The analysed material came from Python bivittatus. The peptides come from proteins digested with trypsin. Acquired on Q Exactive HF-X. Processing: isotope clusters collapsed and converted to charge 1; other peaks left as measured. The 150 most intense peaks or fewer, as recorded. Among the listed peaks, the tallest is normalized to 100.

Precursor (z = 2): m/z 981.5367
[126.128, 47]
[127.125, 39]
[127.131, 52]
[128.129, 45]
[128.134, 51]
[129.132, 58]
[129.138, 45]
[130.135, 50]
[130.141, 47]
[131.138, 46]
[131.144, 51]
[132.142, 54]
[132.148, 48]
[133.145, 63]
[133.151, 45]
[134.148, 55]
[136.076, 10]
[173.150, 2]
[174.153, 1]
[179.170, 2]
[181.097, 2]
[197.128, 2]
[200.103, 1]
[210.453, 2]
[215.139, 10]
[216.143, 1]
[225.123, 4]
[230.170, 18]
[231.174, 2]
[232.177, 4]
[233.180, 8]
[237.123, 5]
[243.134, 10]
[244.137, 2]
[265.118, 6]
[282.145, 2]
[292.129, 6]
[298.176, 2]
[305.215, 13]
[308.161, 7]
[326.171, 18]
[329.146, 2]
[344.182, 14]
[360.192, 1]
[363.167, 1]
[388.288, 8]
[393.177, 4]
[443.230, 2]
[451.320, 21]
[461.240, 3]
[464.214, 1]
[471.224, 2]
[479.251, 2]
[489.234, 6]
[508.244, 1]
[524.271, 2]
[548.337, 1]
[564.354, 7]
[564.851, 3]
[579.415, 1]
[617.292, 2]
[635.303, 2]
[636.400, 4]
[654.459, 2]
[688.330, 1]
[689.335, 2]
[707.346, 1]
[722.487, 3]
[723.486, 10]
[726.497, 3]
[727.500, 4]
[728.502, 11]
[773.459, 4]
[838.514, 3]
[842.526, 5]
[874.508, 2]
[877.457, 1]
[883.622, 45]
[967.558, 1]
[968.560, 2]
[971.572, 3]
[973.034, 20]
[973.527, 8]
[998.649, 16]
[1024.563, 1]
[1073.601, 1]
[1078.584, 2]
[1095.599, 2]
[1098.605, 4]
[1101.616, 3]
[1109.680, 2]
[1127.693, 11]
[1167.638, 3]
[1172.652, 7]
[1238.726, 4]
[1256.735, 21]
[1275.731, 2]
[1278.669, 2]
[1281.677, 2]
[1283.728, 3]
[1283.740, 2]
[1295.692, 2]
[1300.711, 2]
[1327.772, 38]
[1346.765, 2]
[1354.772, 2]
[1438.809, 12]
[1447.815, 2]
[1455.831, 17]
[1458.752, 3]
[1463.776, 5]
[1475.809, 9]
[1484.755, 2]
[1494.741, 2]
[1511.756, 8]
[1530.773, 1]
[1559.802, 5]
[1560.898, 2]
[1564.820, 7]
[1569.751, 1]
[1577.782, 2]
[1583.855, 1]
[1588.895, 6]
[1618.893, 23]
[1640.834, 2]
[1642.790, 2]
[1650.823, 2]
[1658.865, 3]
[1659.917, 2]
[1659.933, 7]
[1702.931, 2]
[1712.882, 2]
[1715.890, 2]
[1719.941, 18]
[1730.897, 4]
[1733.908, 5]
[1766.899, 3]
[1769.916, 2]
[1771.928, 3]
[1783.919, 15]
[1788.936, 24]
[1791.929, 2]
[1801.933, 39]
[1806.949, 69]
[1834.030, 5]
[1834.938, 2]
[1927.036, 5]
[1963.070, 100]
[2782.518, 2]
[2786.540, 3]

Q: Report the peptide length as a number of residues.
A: 11 residues.

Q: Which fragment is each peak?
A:
mz,ion
451.320,y1
883.622,y2
998.649,y3
1127.693,y4
1256.735,y5
1327.772,y6
1455.831,y7
1618.893,y8
1719.941,y9
243.134,b2
344.182,b3
635.303,b5
1511.756,b10
1109.680,y4-18
1238.726,y5-18
1438.809,y7-17
225.123,b2-18
326.171,b3-18
489.234,b4-18
617.292,b5-18
688.330,b6-18
1494.741,b10-17
215.139,a2
329.146,int QAE
363.167,int YQA
393.177,int TYQ
464.214,int TYQA
136.076,immonium Y
305.215,whole tag
126.128,reporter
127.125,reporter
127.131,reporter
128.129,reporter
128.134,reporter
129.132,reporter
129.138,reporter
130.135,reporter
130.141,reporter
131.138,reporter
131.144,reporter
132.142,reporter
132.148,reporter
133.145,reporter
133.151,reporter
134.148,reporter
216.143,a2+i
244.137,b2+i

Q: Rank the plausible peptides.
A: ELTYQAEEDK[+304.2071]K[+304.2071] (almost certain, 99%)

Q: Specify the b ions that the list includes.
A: b2, b3, b5 and b10.